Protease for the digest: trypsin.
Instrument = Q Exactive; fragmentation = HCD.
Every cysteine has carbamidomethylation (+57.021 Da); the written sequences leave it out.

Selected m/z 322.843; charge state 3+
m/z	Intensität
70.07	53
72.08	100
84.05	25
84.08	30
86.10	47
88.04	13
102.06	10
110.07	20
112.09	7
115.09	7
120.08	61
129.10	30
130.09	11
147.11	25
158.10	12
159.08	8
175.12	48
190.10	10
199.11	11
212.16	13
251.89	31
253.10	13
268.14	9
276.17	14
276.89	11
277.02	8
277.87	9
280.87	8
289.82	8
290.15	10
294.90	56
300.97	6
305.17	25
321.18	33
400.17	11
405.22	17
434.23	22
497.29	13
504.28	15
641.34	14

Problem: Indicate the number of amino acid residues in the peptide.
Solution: It has 8 residues.

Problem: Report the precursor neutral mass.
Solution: 965.507 Da, calculated as (m/z − 1.00728) × 3.

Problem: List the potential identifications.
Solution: VPEHVETR
Estimated probability: 99%

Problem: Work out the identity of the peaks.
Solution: immonium P at 70.07, immonium V at 72.08, immonium E-H2O at 84.05, immonium E at 102.06, immonium H at 110.07, immonium R-NH3 at 112.09, y1-NH3 at 158.10, y1 at 175.12, y2 at 276.17, y7 3+ at 289.82, y5 2+ at 321.18, y3 at 405.22, y7 2+ at 434.23, y4 at 504.28, y5 at 641.34